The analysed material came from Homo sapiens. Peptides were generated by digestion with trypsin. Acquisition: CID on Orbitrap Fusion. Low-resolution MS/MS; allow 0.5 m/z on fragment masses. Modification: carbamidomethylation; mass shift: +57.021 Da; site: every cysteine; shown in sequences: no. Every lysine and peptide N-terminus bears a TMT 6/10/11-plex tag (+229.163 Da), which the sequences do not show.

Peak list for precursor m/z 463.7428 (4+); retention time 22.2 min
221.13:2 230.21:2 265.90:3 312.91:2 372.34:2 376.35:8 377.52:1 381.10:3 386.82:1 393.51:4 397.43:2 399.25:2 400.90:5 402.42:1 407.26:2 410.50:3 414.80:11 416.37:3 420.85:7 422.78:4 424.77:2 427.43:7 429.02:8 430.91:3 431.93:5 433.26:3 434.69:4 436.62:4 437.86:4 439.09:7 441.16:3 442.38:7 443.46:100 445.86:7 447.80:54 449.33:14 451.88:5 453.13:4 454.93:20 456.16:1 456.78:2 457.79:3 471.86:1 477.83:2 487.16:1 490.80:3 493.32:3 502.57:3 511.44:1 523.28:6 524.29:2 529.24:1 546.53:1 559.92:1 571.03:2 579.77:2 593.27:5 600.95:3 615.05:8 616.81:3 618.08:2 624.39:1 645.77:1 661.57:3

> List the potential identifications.
  SM(ox)ETHIM(ox)HTFK - high

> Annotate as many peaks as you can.
  454.93 y5++
  414.80 y8-H2O+++
  615.05 b8++
  376.35 y1
  523.28 y2
  593.27 b3
  524.29 y2 M+1
  377.52 y1 M+1

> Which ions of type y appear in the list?
y1, y2 and y5.

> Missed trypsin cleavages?
There are none.

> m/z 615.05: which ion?
The peak at m/z 615.05 is b8++: the first 8 residues (SMETHIMH), charge 2+.